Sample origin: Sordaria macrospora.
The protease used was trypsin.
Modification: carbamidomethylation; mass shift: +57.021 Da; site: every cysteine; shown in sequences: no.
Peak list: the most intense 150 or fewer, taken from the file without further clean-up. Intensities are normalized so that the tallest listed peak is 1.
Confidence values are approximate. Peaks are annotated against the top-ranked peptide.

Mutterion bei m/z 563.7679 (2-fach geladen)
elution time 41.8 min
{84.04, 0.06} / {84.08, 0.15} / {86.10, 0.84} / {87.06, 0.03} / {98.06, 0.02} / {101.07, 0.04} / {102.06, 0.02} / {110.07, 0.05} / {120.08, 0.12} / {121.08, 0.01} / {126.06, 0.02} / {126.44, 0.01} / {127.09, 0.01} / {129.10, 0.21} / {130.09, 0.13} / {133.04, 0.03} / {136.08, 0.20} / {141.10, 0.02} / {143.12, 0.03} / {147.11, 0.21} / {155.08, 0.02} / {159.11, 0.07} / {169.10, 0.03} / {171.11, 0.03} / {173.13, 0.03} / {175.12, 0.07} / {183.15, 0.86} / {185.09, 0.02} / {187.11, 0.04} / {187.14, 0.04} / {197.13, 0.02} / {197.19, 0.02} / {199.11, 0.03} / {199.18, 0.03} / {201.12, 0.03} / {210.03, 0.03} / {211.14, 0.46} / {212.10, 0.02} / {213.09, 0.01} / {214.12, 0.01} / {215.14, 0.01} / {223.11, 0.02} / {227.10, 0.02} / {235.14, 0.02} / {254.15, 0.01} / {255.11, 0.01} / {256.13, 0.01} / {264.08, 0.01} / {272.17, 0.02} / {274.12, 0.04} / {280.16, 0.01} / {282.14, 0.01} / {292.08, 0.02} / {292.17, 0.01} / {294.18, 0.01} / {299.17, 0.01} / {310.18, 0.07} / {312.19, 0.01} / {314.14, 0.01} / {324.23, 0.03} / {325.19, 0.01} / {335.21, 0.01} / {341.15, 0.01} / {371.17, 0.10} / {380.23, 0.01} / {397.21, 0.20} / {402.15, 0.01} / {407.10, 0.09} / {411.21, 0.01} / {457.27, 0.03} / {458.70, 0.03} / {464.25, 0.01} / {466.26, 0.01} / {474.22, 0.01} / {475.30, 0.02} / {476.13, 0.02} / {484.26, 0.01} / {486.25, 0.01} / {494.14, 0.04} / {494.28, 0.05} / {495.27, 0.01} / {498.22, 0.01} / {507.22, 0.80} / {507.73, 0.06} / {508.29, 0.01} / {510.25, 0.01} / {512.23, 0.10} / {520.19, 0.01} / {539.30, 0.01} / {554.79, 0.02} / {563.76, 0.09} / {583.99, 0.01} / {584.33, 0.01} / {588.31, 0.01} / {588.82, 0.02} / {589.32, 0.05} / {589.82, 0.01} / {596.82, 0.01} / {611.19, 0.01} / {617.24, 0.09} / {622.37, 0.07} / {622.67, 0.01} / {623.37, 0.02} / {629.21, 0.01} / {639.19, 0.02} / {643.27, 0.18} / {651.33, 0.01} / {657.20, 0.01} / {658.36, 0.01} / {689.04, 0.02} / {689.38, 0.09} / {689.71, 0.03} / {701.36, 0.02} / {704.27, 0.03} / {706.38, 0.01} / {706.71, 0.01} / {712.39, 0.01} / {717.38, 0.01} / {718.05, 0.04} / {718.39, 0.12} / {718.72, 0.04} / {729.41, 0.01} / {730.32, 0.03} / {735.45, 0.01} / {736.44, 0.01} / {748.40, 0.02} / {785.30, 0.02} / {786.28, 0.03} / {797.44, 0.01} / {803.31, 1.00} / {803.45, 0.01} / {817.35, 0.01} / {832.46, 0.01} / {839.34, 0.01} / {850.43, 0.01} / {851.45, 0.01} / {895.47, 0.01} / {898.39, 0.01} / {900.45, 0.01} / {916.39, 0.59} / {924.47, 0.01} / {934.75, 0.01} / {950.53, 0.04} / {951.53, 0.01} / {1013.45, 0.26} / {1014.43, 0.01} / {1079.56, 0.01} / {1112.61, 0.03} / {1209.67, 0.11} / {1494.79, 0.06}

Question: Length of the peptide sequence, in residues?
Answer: A total of 9 residues.

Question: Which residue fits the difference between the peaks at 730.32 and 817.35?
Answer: The spacing comes out at 87.03. That corresponds to serine (S), residue mass 87.03.

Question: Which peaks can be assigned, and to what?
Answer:
m/z 147.11: y1 +K
m/z 310.18: y2 +Y
m/z 397.21: y3 +S
m/z 512.23: y4 +D
m/z 643.27: y5 +M
m/z 803.31: y6 +C
m/z 402.15: y6^2
m/z 916.39: y7 +I
m/z 458.70: y7^2
m/z 1013.45: y8 +P
m/z 507.22: y8^2
m/z 211.14: b2 +LP
m/z 324.23: b3 +I
m/z 484.26: b4 +C
m/z 730.32: b6 +MD
m/z 817.35: b7 +S
m/z 129.10: y1-H2O
m/z 130.09: y1-NH3
m/z 292.17: y2-H2O
m/z 785.30: y6-H2O
m/z 786.28: y6-NH3
m/z 498.22: y8-H2O^2
m/z 183.15: a2
m/z 264.08: int(CM-CO)
m/z 274.12: int(IC)
m/z 292.08: int(CM)
m/z 371.17: int(PIC)
m/z 407.10: int(CMD)
m/z 520.19: int(ICMD)
m/z 617.24: int(PICMD)
m/z 84.08: imm K-NH3
m/z 86.10: imm L/I
m/z 133.04: imm C(cam)
m/z 136.08: imm Y
m/z 507.73: y8^2 13C

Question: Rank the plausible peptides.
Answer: {"LPICMDSYK": 0.99}

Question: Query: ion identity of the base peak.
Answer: You are looking at y6 at m/z 803.31, which corresponds to the last 6 residues (CMDSYK), charge 1+.